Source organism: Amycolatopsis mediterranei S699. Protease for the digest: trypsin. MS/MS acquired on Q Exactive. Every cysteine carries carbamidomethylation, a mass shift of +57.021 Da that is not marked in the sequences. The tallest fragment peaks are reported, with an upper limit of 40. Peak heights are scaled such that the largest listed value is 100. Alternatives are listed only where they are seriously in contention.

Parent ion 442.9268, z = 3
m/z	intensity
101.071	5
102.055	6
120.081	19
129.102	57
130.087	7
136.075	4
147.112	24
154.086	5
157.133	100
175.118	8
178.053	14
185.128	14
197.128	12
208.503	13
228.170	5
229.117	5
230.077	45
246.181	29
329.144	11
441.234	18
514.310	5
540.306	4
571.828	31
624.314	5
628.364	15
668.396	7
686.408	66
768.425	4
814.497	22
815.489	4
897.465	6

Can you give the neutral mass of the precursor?
1325.759 Da [(m/z − 1.00728) × 3].

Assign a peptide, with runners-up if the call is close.
ALDNVKPTIEVK
Assignment confidence: 99%
Other possibilities: none in contention

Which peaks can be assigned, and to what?
102.055: imm(E)
129.102: y1-H2O
130.087: y1-NH3
147.112: y1
157.133: a2
185.128: b2
228.170: y2-H2O
229.117: int(LD)
230.077: int(DN)
246.181: y2
329.144: int(DNV)
441.234: int(PTIE)
514.310: y9++
540.306: int(PTIEV)
571.828: y10++
628.364: y11++
668.396: y6-H2O
686.408: y6
814.497: y7

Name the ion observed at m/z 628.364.
m/z 628.364 is due to y11++, that is, the last 11 residues (LDNVKPTIEVK), charge 2+.